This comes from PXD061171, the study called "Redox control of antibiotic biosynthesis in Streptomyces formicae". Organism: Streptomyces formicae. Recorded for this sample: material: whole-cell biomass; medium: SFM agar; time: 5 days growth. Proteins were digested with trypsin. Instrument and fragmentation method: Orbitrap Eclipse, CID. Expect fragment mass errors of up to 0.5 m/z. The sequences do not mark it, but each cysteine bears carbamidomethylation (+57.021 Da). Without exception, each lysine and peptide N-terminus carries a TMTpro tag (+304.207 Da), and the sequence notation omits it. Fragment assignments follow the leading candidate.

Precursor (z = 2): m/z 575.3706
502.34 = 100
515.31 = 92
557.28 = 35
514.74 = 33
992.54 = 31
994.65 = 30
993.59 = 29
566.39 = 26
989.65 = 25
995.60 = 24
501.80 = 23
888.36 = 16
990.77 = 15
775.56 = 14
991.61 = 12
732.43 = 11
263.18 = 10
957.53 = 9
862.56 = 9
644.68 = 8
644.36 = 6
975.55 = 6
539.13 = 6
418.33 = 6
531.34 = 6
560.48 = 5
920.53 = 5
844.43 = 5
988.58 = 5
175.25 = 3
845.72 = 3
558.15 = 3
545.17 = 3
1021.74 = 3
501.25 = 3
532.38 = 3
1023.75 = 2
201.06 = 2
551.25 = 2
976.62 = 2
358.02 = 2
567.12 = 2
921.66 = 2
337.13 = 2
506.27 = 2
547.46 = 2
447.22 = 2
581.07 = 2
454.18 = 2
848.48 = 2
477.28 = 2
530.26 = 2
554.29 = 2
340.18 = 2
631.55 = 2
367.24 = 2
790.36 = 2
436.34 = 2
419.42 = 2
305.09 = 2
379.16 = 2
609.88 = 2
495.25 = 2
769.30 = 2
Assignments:
y1: 175.25
y4: 506.27
y6: 732.43
b1: 418.33
b2: 531.34
b3: 644.36
b4: 775.56
b5: 862.56
b6: 975.55
b5-H2O: 844.43
b6-H2O: 957.53
precursor-H2O++: 566.39
b1 isotope: 419.42
b2 isotope: 532.38
b6 isotope: 976.62
Sequence: LLIMSLR (90%)
Mods: only the fixed ones
Precursor mass error: -0.8 ppm
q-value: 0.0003